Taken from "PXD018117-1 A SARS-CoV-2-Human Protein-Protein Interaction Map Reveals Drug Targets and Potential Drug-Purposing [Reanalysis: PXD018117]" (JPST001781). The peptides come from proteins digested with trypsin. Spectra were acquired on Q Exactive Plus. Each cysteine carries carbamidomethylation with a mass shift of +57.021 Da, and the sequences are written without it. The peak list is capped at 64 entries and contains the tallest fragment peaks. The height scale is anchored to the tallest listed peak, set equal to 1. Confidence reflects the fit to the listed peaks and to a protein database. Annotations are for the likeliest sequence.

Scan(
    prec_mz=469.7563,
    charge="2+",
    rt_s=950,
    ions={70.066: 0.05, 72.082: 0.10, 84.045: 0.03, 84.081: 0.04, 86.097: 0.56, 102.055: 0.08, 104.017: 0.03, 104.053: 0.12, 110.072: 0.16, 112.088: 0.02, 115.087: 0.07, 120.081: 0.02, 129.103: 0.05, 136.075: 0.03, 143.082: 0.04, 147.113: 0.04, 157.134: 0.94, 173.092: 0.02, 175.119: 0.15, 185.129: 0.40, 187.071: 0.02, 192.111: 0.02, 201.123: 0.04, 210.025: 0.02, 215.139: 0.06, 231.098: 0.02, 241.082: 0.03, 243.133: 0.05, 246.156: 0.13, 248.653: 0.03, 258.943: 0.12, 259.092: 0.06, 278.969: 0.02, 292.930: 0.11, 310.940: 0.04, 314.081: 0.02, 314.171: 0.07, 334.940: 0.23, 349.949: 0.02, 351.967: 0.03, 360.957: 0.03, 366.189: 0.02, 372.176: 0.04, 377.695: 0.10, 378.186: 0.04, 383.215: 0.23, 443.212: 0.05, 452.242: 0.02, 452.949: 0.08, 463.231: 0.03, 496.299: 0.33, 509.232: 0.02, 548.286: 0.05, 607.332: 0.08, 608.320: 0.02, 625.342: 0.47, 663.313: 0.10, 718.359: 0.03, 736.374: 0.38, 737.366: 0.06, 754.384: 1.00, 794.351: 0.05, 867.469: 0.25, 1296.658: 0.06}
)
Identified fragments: [(175.12, "y1 +R"), (246.16, "y2 +A"), (383.22, "y3 +H"), (496.30, "y4 +I"), (248.65, "y4^2"), (625.34, "y5 +E"), (314.17, "b3 +EAI"), (443.21, "b4 +E"), (366.19, "y3-17"), (607.33, "y5-18"), (608.32, "y5-17"), (102.06, "a1"), (173.09, "a2"), (84.05, "Imm-E-18"), (86.10, "Imm-L/I"), (110.07, "Imm-H"), (112.09, "Imm-R-17")]
Call: EAIEIHAR
Confidence: likely, 70%
Alternative assignments: something unlisted, unlikely, 30%
Observed mass: 937.498 Da